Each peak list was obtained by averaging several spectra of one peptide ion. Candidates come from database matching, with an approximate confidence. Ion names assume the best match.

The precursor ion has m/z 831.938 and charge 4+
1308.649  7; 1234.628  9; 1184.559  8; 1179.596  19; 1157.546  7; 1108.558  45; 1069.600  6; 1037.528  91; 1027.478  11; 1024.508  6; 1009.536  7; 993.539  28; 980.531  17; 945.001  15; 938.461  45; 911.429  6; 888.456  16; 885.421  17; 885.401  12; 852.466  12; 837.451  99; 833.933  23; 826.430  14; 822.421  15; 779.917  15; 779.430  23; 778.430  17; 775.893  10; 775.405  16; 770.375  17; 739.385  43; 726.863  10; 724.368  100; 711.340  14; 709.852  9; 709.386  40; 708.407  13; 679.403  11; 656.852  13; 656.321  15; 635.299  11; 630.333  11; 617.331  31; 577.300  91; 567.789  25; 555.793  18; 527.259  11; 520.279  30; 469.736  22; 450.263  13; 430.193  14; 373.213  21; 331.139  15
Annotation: 373.213 is y3 | 520.279 is y4 | 577.300 is y5 | 724.368 is y6 | 837.451 is y7 | 993.539 is y9 | 1108.558 is y10 | 1179.596 is y11 | 1308.649 is y12 | 331.139 is b3 | 527.259 is b5 | 770.375 is b7 | 938.461 is b9 | 469.736 is b9++ | 1037.528 is b10 | 567.789 is b11++ | 617.331 is b12++ | 709.386 is b14++ | 888.456 is b18++ | 945.001 is b19++ | 709.852 is y13-H2O++ | 779.917 is b16-NH3++ | 1009.536 is a10
Potential peptides: {"MQAPVKDPAVPVIASAAELQEADGVLFGFPTR": "99%"}
Monoisotopic mass: 3323.7224 Da
Matched intensity: 66%
Backbone bonds with an ion: 19 of 31
Order taken from the database: M1-A3, P4-V5, K6-D7, P8-A9, I13-A14, S15-E18, G24-V25, P30-R32

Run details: Organism(s): Zea mays. The experiment used CID for fragmentation.